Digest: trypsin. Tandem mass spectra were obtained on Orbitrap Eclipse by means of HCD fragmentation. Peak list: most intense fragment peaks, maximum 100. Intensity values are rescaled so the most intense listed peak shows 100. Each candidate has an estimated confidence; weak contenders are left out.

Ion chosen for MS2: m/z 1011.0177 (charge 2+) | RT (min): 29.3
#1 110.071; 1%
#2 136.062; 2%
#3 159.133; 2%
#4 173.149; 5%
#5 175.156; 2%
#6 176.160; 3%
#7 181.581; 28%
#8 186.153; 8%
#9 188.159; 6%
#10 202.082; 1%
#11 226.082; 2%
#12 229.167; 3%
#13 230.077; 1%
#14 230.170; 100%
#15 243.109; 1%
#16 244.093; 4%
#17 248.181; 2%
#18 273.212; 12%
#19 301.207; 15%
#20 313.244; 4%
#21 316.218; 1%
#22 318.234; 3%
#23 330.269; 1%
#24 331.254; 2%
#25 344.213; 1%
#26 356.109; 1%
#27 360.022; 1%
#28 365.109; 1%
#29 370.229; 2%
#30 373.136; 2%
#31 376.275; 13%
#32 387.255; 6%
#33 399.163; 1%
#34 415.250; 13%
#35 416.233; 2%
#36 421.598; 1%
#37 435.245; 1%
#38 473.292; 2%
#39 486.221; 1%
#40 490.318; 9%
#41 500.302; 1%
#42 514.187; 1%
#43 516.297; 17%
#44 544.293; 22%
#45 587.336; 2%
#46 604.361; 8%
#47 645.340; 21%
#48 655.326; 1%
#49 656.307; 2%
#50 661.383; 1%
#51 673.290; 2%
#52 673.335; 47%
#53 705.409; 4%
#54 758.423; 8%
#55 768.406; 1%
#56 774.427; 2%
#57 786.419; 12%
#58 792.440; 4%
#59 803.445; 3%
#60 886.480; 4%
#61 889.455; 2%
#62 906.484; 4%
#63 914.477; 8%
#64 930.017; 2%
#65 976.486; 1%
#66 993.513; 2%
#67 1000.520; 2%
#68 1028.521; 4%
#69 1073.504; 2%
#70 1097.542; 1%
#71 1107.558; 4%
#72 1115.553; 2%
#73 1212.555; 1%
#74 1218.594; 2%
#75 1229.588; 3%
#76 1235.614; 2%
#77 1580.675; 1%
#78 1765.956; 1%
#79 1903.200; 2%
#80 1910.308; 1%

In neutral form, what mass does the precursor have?
That works out to 2020.021 Da: (m/z − 1.00728) × 2.

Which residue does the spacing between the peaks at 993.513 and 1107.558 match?
Gap of 114.045 observed, consistent with residue mass 114.043 for asparagine (N).

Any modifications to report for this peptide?
Yes, it has a TMT 6/10/11-plex tag on the N-terminus and a TMT 6/10/11-plex tag on K14.

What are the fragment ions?
202.082 → int NS
226.082 → int NE-H2O
230.170 → intact tag
243.109 → int QN
244.093 → int NE
273.212 → a1
301.207 → b1
373.136 → int NEE
376.275 → y1
387.255 → a2
415.250 → b2
473.292 → y2-NH3
486.221 → int NEEI
490.318 → y2
516.297 → a3
544.293 → b3
587.336 → y3-NH3
604.361 → y3
645.340 → a4
655.326 → b4-H2O
656.307 → b4-NH3
673.335 → b4
705.409 → y4
758.423 → a5
768.406 → b5-H2O
774.427 → y5-H2O
786.419 → b5
792.440 → y5
886.480 → a6
889.455 → y6-NH3
906.484 → y6
914.477 → b6
976.486 → y7-NH3
993.513 → y7
1000.520 → a7
1028.521 → b7
1097.542 → b8-H2O
1107.558 → y8
1115.553 → b8
1218.594 → y9-NH3
1229.588 → b9
1235.614 → y9

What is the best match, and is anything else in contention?
[TMT6plex]-ANEEIQNSNSTNNK[TMT6plex]
Match probability: 99%